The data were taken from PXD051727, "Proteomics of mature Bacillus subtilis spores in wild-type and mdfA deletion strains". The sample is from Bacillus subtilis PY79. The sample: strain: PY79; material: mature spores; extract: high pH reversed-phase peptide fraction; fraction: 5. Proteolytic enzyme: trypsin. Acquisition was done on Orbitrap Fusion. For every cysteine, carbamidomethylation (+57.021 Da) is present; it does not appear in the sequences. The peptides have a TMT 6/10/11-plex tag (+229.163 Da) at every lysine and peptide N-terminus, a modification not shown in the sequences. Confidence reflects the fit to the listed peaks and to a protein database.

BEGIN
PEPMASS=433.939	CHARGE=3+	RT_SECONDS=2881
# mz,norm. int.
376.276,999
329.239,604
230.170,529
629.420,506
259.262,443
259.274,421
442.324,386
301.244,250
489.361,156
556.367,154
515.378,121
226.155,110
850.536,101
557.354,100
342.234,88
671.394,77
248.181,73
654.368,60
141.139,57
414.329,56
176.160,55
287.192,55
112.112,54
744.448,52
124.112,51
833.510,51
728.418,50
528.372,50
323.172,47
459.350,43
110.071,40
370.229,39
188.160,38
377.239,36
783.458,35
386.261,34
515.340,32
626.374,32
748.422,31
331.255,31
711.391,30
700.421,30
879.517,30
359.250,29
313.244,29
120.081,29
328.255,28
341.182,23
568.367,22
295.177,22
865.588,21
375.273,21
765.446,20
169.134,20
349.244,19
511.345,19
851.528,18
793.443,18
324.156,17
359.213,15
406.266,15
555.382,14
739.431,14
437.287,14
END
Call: VLNN[Ammonia-loss]GTLK
Certainty: 60%
Runners-up: none close
Precursor neutral mass: 1298.795 Da
Fragment annotation:
- whole tag, 230.170
- y3-17^2+, 287.192
- a1, 301.244
- b1, 329.239
- y1-17, 359.250
- y1, 376.276
- a2, 414.329
- b2, 442.324
- y2, 489.361
- a3, 528.372
- b3, 556.367
- y4-18, 629.420
- y5, 744.448
- b6-18, 793.443